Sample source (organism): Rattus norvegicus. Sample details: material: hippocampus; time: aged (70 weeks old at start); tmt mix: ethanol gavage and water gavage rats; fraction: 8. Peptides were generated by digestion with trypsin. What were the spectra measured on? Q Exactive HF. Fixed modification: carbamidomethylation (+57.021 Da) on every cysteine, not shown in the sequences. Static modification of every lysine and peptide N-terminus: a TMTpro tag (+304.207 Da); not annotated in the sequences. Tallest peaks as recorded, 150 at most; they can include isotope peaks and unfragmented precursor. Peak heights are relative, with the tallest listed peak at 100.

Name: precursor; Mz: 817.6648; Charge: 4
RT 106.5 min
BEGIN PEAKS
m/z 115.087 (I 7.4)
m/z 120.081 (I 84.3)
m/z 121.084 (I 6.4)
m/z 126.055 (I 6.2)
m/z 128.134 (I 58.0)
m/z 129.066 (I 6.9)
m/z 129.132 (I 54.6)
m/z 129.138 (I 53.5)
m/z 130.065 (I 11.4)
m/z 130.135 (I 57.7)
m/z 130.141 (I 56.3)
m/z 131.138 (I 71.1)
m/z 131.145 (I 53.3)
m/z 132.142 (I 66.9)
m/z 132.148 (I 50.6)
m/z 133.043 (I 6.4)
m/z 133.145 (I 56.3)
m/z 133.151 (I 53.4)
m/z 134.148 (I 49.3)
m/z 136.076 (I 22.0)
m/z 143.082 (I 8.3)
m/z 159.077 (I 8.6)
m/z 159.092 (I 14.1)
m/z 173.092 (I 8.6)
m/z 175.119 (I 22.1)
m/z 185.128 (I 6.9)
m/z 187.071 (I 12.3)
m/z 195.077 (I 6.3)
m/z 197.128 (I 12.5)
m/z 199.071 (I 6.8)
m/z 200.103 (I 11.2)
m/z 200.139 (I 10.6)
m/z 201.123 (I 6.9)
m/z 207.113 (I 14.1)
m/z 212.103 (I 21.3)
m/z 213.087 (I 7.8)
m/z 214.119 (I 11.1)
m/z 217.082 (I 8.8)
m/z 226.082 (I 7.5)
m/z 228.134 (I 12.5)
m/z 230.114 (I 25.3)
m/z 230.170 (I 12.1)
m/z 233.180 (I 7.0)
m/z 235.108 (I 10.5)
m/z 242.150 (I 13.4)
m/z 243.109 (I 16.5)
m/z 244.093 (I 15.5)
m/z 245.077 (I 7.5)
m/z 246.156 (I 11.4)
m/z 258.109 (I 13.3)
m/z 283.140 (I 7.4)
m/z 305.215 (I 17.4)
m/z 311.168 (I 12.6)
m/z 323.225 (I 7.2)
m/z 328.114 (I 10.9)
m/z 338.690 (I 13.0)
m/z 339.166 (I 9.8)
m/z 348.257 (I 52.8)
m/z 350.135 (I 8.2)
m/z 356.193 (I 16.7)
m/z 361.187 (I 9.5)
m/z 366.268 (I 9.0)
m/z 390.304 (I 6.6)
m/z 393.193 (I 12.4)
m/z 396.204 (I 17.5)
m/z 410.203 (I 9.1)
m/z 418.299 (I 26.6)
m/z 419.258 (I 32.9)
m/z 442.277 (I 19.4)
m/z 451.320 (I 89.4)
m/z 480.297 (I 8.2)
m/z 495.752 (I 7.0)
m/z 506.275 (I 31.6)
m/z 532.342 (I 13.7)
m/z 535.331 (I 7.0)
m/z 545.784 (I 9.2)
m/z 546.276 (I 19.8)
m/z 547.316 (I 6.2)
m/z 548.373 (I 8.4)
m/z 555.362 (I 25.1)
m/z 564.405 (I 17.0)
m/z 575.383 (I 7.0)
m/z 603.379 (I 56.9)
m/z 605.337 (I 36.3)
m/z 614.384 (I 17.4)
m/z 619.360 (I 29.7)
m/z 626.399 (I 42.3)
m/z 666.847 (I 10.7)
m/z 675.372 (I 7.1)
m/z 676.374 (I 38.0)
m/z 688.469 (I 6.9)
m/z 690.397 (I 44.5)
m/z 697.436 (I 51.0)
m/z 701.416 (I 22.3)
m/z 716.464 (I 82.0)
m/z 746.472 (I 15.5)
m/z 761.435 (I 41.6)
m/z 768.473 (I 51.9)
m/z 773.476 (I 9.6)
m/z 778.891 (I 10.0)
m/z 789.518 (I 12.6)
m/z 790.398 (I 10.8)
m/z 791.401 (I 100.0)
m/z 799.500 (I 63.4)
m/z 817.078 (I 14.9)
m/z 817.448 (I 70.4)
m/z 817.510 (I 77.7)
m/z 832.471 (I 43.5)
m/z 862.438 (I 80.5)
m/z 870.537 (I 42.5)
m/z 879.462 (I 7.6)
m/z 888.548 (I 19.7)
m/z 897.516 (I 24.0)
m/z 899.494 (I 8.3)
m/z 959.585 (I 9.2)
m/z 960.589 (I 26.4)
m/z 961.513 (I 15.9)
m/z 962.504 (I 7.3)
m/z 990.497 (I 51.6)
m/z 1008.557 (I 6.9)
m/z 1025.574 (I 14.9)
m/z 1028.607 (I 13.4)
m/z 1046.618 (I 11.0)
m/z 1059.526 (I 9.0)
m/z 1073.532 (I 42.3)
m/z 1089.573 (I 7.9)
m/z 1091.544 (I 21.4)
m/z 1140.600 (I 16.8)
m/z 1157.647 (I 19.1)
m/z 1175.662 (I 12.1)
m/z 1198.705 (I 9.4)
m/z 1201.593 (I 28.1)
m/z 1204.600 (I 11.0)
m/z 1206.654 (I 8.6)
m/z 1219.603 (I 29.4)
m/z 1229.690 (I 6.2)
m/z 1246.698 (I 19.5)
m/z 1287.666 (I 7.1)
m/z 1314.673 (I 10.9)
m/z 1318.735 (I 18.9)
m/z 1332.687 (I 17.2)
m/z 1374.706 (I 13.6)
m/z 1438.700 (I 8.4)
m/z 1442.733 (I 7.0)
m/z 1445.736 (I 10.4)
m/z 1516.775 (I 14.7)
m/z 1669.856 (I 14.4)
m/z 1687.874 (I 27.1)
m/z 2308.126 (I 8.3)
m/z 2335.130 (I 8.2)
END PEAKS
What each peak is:
175.119: y1
246.156: y2
393.193: y3
506.275: y4
619.360: y5
690.397: y6
761.435: y7
832.471: y8
961.513: y9
1089.573: y10
1204.600: y11
1438.700: y13
419.258: b1
605.337: b2
676.374: b3
791.401: b4
862.438: b5
990.497: b6
1091.544: b7
1219.603: b8
1332.687: b9
1687.874: b12
442.277: y4-CH4SO
555.362: y5-CH4SO
626.399: y6-CH4SO
697.436: y7-CH4SO
768.473: y8-CH4SO
897.516: y9-CH4SO
1025.574: y10-CH4SO
1140.600: y11-CH4SO
1287.666: y12-CH4SO
1374.706: y13-CH4SO
1445.736: y14-CH4SO
1516.775: y15-CH4SO
1073.532: b7-H2O
1201.593: b8-H2O
1314.673: b9-H2O
1442.733: b10-H2O
1669.856: b12-H2O
962.504: a6
212.103: int AAS-H2O
214.119: int AAA
230.114: int AAS
258.109: int ADA
350.135: int SFD
356.193: int IQN
120.081: immonium F
159.092: immonium W
305.215: whole tag
128.134: tag reporter
129.132: tag reporter
129.138: tag reporter
130.135: tag reporter
130.141: tag reporter
131.138: tag reporter
131.145: tag reporter
132.142: tag reporter
132.148: tag reporter
133.145: tag reporter
133.151: tag reporter
134.148: tag reporter
121.084: immonium F M+1
Candidate: NWADAQTQIQNIAASFDQEAAAILM(+15.99)AR
Confidence: 0.99
Mods: oxidation on M25
Molecular formula: C135[13C]7H224N38[15N]2O46S
Error: -0.4 ppm
Cleavages seen: 22 of 26
From protein: Protein transport protein SEC23 (Sec23a, F7F6X6)
Species: Rattus norvegicus
Order not fixed by the main ion series: Q10-I12, S15-F16